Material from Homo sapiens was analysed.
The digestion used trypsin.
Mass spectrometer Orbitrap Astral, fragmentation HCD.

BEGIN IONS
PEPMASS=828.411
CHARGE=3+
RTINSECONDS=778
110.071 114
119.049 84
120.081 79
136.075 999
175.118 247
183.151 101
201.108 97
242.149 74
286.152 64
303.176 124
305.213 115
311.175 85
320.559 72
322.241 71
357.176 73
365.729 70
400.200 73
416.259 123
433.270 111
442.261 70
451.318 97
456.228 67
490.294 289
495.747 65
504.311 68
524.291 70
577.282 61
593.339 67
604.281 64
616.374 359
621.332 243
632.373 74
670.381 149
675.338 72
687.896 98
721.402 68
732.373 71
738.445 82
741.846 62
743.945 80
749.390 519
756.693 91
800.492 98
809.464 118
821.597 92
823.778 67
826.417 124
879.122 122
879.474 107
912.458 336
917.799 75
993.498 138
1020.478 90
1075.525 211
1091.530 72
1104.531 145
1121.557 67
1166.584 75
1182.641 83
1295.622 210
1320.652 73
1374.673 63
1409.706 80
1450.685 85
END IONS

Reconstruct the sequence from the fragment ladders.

Charge 3+ and m/z 828.411 put the neutral mass of the precursor at 2482.211 Da.

y ladder, read from the C-terminal end, beginning with water plus a proton (19.018):
y1 175.118: +156.100 = R
y2 303.176: +128.058 = Q
y3 416.259: +113.083 = L/I
y5 616.374: +200.115 = possibly L/I + S, or T + V (order not shown)
y(n) 993.498: +377.124 = a gap, left open
y(n) 1121.557: +128.059 = Q
y(n) 1295.622: +174.065 = a gap consistent with S + S
Remaining mass between the last y ion and MH+: 1187.60 = a gap, left open

From the N-terminus, the b series, with one proton (1.007) as its origin:
b1 433.270: +432.263 = Q with the terminal +304.21
b2 490.294: +57.024 = G
b3 621.332: +131.038 = M
b4 749.390: +128.058 = Q
b5 912.458: +163.068 = Y
b6 1075.525: +163.067 = Y

b 1075.525 plus y 1295.622 differs from the neutral mass plus two protons by 113.08 = L/I

Reading, N- to C-terminus: [TMTpro]-QGMQYYL[174.065]Q[377.124][200.115]LQR (unresolved stretches are given as masses). Any L could be I.

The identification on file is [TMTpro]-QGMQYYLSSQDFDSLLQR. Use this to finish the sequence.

The gap of 174.065 is SS, calculated 174.064.
The gap of 377.124 is DFD, calculated 377.122.
The gap of 200.115 is SL, calculated 200.116.
Whole peptide: calculated 2482.212 Da, measured 2482.211.

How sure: 99%
Explained peaks:
175.118: y1
303.176: y2
416.259: y3
616.374: y5
993.498: y8
1121.557: y9
1295.622: y11
433.270: b1
490.294: b2
621.332: b3
749.390: b4
912.458: b5
1075.525: b6
286.152: y2-NH3
1104.531: y9-NH3
732.373: b4-NH3
593.339: a3
242.149: internal LQ
442.261: internal SLLQ
120.081: imm F
136.075: imm Y
305.213: whole tag